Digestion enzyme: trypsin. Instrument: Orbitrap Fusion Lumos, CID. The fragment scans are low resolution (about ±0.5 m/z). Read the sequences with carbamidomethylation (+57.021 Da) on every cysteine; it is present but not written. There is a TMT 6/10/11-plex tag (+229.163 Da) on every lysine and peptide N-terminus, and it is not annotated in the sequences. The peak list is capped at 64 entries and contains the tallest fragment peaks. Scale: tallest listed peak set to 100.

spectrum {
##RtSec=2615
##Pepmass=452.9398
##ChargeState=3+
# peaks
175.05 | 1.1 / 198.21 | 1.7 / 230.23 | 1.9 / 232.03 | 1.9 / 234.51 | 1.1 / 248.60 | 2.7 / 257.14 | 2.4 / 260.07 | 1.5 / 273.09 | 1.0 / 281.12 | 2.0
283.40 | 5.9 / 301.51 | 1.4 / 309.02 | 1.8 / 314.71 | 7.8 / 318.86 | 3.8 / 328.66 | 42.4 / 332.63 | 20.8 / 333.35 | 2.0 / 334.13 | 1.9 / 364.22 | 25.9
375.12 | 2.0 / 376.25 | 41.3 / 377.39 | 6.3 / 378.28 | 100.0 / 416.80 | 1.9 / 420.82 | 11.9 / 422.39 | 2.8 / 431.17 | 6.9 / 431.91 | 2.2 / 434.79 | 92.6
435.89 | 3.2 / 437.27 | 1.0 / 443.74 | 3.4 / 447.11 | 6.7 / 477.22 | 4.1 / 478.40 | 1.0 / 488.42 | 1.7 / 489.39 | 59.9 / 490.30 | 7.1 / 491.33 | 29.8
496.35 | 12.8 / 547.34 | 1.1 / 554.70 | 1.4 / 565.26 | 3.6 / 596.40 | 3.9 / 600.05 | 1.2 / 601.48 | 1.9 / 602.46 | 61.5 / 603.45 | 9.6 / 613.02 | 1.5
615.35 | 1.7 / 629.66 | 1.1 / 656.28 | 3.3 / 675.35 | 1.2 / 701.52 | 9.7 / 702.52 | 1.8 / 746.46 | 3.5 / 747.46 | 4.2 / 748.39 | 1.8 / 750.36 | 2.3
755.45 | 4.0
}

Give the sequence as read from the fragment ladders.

Given a precursor m/z of 452.9398 and a charge of 3+, the neutral mass equals 1355.798 Da.

The y ions, taken from the C-terminus, build up from water plus a proton (19.018):
y1 376.25: +357.23 = K(+229.16)
y2 489.39: +113.14 = L/I
y3 602.46: +113.07 = L/I
y4 701.52: +99.06 = V
Last y ion to whole peptide (MH+): 655.28 = a gap of unknown composition

In the b series, reading runs from the N-terminus and begins at a proton (1.007):
b2 496.35: +495.34 = a gap consistent with E + H, after taking off the terminal +229.16
b3 656.28: +159.93 = C(+57.02)
b4 755.45: +99.17 = V
Remainder from the last b ion to MH+ minus water: 583.34 = a gap of unknown composition

Result: [495.34]CVLLK, incomplete where a mass is shown. L = Leu or Ile.

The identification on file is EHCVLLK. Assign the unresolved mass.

The gap of 495.34 is (tmt)-EH, calculated 495.264.
Peptide mass: 1355.800 Da (calculated).

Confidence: 0.99
Assigned peaks:
| m/z | ion |
|---|---|
| 376.25 | y1 |
| 489.39 | y2 |
| 602.46 | y3 |
| 701.52 | y4 |
| 496.35 | b2 |
| 656.28 | b3 |
| 328.66 | b3++ |
| 755.45 | b4 |
| 378.28 | b4++ |
| 434.79 | b5++ |
| 491.33 | b6++ |
| 377.39 | y1 13C |
| 490.30 | y2 13C |
| 603.45 | y3 13C |
| 702.52 | y4 13C |